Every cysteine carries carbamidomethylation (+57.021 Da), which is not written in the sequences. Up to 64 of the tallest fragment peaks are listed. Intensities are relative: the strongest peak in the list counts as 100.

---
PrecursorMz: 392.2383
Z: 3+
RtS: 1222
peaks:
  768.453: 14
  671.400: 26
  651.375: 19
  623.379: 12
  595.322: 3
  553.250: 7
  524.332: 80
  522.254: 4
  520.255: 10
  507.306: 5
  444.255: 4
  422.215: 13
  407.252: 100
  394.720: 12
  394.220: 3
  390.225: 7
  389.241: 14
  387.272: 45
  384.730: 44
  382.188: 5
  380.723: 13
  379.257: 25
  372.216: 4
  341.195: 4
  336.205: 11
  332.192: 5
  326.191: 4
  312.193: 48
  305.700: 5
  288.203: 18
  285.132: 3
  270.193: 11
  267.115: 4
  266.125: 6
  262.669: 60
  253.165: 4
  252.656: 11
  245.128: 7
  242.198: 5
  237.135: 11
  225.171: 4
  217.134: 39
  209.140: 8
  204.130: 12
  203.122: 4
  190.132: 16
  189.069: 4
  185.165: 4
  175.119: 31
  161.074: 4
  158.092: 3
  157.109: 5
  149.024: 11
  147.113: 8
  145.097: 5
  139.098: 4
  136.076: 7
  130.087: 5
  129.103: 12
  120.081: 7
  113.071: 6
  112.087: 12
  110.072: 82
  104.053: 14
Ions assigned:
m/z 175.12: y1 +R
m/z 288.20: y2 +I
m/z 387.27: y3 +V
m/z 524.33: y4 +H
m/z 262.67: y4++
m/z 671.40: y5 +F
m/z 336.21: y5++
m/z 768.45: y6 +P
m/z 384.73: y6++
m/z 270.19: b2 +RL
m/z 407.25: b3 +H
m/z 204.13: b3++
m/z 252.66: b4++ +P
m/z 651.38: b5 +F
m/z 326.19: b5++
m/z 394.72: b6++ +H
m/z 444.26: b7++ +V
m/z 157.11: y1-H2O
m/z 158.09: y1-NH3
m/z 507.31: y4-NH3
m/z 253.17: b2-NH3
m/z 389.24: b3-H2O
m/z 390.23: b3-NH3
m/z 242.20: a2
m/z 379.26: a3
m/z 623.38: a5
m/z 209.14: int. HV-CO
m/z 217.13: int. PF-CO
m/z 237.14: int. HV
m/z 245.13: int. PF
m/z 382.19: int. HPF
m/z 110.07: Imm-H
m/z 112.09: Imm-R-NH3
m/z 120.08: Imm-F
Best hit: RLHPFHVIR (firm)
Formula: C55H87N19O10
Theoretical neutral mass: 1173.6883 Da
Precursor mass error: +4.0 ppm
Explained intensity: 76%
Backbone bonds with an ion: 7 of 8

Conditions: The sample derives from Homo sapiens. Conditions of this sample: strain: HUVEC; material: endothelial cell lysate immunoprecipitate; treatment: VEGF; time: 60 min; extract: control IP (mouse IgG); method: nanoLC-MS/MS Q Exactive, label-free DDA. The spectra were recorded with HCD fragmentation.